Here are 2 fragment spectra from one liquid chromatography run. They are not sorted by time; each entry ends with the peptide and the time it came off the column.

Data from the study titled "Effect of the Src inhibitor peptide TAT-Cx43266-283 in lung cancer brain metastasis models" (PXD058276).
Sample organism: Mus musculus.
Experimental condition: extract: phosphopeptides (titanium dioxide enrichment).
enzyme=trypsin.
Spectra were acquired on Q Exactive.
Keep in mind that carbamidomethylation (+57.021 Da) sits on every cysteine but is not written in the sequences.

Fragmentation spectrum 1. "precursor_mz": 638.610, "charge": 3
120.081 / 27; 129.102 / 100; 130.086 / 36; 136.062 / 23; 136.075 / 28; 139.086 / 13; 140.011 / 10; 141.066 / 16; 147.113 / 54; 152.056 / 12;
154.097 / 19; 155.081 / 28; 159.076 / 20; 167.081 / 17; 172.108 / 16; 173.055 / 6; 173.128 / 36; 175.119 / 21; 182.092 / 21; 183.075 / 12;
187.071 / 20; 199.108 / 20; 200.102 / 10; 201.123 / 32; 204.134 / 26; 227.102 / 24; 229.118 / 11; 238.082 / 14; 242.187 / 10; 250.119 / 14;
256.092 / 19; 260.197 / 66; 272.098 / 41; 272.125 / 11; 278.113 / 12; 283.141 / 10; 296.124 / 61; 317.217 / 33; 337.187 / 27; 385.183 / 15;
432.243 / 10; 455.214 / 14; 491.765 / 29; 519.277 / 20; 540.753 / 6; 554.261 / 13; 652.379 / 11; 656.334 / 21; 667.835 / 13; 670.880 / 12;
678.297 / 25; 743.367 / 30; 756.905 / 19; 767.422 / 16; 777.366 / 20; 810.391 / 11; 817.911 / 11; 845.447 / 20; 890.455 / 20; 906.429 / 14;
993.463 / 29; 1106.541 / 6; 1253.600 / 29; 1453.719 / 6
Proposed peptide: GES[Phospho]PELDLSYSHSDLGK (very strong, 99%)
Ion assignments: y1-H2O 129.102; y1 147.113; y1-NH3 130.086; y3 317.217; y7 743.367; y9 993.463; Imm-Y 136.075; y2 204.134; y6 656.334; a2 159.076; b2 187.071; y5 519.277; b3-H3PO4 256.092; y8 906.429; int. PELD 455.214; y12++ 667.835; y4 432.243; y10 1106.541
RT: 49.0 min

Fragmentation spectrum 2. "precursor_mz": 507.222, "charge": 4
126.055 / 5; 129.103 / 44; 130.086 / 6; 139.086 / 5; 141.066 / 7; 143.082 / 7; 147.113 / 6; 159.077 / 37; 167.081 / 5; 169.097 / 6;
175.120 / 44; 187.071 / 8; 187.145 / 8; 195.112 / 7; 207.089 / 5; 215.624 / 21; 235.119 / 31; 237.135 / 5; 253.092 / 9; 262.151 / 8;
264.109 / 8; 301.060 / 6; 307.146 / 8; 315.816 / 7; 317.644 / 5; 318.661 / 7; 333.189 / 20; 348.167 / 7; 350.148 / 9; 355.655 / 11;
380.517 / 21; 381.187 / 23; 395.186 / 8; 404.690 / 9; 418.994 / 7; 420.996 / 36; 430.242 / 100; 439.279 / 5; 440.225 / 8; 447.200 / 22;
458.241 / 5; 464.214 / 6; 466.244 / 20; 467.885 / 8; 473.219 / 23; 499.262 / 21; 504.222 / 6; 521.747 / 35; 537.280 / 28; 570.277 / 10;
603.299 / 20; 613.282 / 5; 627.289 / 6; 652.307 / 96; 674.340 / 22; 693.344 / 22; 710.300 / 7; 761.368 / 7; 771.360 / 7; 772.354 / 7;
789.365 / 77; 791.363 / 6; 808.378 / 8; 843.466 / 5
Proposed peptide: DAPRPDHPPHDGHS[Phospho]PASR (very strong, 99%)
Ion assignments: y4 430.242; b6 652.307; b7 789.365; y1 175.120; a2 159.077; y10-H3PO4++ 521.747; int. HP 235.119; b5 537.280; y9-H3PO4++ 473.219; int. PDHP 447.200; y7-H3PO4 693.344; y5-H3PO4 499.262; y4++ 215.624; int. PRPDH 603.299; int. PRPD 466.244; y3 333.189; y11-H3PO4++ 570.277; int. DH 253.092; int. PDH 350.148; y8-H3PO4++ 404.690; y8-H3PO4 808.378; y2 262.151; b7++ 395.186; b4 440.225; b2 187.071; b7-H2O 771.360; a7 761.368; y6-H3PO4++ 318.661; int. PP 195.112; int. PPHDG 504.222; int. AP 169.097
RT: 17.0 min